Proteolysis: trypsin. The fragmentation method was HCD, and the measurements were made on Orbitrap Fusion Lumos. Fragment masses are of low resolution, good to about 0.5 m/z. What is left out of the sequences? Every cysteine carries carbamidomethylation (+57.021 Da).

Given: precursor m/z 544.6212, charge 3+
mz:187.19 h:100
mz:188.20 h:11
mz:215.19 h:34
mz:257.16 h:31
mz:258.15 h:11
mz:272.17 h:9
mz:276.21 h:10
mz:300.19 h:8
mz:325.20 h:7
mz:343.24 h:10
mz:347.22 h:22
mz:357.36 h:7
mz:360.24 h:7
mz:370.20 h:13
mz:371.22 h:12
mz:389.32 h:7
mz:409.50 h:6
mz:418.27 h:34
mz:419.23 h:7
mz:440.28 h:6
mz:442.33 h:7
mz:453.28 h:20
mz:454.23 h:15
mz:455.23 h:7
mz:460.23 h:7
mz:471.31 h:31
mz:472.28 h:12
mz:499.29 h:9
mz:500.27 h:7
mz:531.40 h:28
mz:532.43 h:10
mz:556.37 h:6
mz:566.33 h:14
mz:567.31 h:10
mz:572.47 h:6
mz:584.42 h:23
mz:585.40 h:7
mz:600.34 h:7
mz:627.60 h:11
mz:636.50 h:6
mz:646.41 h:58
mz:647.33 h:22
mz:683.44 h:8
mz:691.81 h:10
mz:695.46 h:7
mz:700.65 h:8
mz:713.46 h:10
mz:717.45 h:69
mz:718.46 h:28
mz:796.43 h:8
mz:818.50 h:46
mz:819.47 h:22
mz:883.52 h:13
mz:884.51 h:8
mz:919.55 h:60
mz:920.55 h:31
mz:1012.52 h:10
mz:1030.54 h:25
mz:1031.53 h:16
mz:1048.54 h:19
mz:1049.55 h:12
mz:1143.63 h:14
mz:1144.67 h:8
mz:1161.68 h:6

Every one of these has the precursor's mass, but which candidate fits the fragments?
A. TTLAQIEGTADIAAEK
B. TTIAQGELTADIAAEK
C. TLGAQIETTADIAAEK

The answer is C. Matched fragment ions of the b and y series: 8 for A, 9 for B and 18 for C.

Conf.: 99%
Fragment ions: {"a2": 187.19, "b2": 215.19, "b3": 272.17, "y2": 276.21, "b4-H2O": 325.20, "b4": 343.24, "y3": 347.22, "y4": 418.27, "y4 isotope": 419.23, "b5-H2O": 453.28, "y9++": 460.23, "b5": 471.31, "b5 isotope": 472.28, "y5": 531.40, "y5 isotope": 532.43, "a6": 556.37, "b6-H2O": 566.33, "y11-H2O++": 572.47, "b6": 584.42, "b6 isotope": 585.40, "y12-H2O++": 636.50, "y6": 646.41, "y6 isotope": 647.33, "b7-H2O": 695.46, "b7": 713.46, "y7": 717.45, "y7 isotope": 718.46, "b8-H2O": 796.43, "y8": 818.50, "y8 isotope": 819.47, "y9": 919.55, "y9 isotope": 920.55, "y10-H2O": 1030.54, "y10-H2O isotope": 1031.53, "y10": 1048.54, "y10 isotope": 1049.55, "y11-H2O": 1143.63, "y11": 1161.68}